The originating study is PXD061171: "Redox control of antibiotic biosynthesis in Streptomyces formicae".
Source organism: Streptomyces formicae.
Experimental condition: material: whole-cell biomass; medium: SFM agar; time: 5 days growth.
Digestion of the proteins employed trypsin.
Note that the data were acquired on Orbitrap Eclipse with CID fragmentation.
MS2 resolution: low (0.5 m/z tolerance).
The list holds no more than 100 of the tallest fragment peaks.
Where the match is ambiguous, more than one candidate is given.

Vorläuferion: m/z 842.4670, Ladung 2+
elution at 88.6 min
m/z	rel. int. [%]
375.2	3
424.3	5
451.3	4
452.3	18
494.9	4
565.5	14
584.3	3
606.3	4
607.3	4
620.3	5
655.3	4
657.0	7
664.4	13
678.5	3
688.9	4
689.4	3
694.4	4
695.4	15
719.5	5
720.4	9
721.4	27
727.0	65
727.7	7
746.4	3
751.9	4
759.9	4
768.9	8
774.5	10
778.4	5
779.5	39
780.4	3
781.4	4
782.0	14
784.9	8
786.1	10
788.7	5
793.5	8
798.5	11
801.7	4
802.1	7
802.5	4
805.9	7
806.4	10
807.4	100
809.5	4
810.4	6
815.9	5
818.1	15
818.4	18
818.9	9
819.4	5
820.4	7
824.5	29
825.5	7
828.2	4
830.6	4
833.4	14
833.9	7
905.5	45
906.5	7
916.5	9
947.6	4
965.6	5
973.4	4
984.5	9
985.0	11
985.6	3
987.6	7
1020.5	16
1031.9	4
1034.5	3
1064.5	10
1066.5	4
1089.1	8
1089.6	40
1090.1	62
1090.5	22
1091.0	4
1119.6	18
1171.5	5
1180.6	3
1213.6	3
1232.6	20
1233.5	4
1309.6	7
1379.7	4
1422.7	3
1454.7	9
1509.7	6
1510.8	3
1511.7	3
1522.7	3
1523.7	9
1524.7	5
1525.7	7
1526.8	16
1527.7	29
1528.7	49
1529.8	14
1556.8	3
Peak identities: 375.2 (y3 +LSR) | 719.5 (y6 +TNE) | 818.4 (y7 +V) | 905.5 (y8 +S) | 1020.5 (y9 +D) | 1119.6 (y10 +V) | 1232.6 (y11 +L) | 452.3 (b1 +(+304.21)-F) | 565.5 (b2 +L) | 664.4 (b3 +V) | 779.5 (b4 +D) | 965.6 (b6 +SV) | 1066.5 (b7 +T) | 1180.6 (b8 +N) | 1309.6 (b9 +E) | 1422.7 (b10 +L) | 1509.7 (b11 +S) | 947.6 (b6-H2O) | 424.3 (a1) | 833.4 (precursor-H2O^2+) | 780.4 (b4 isotope) | 906.5 (y8 isotope) | 1233.5 (y11 isotope) | 1510.8 (b11 isotope)
First choice: (+304.21)-FLVDSVTNELSR [0.99]
Elemental formula: C68[13C]7H123N17[15N]2O24 | Precursor error: +1.8 ppm | Matched intensity: 24% | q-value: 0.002 | From protein: NAD-specific glutamate dehydrogenase, large form (KY5_3163c, A0A291Q8Z4) | Protein positions: 121-132 | Measured neutral mass: 1682.919 Da | Specificity: one end was not made by the enzyme